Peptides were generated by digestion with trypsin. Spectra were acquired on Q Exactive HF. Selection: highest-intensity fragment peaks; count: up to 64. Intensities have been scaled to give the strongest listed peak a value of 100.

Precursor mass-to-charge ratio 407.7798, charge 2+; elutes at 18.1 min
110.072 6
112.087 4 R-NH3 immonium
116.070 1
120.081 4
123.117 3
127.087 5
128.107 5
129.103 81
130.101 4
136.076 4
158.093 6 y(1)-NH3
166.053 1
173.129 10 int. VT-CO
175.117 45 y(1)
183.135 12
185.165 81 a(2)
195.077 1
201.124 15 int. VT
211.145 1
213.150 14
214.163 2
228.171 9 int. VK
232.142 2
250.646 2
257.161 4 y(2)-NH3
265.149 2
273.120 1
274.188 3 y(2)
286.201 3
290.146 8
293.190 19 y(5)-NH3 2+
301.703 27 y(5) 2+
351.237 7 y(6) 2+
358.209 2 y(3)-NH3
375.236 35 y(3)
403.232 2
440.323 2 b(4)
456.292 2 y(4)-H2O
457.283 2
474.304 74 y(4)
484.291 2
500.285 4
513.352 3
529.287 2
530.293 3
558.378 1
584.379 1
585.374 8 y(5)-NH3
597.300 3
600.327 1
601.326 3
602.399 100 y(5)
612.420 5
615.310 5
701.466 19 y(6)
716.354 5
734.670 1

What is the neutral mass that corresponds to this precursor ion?
Multiplying (m/z − 1.00728) by 2 gives a neutral mass of 813.545 Da.

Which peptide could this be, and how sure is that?
LVKVTVR [99%]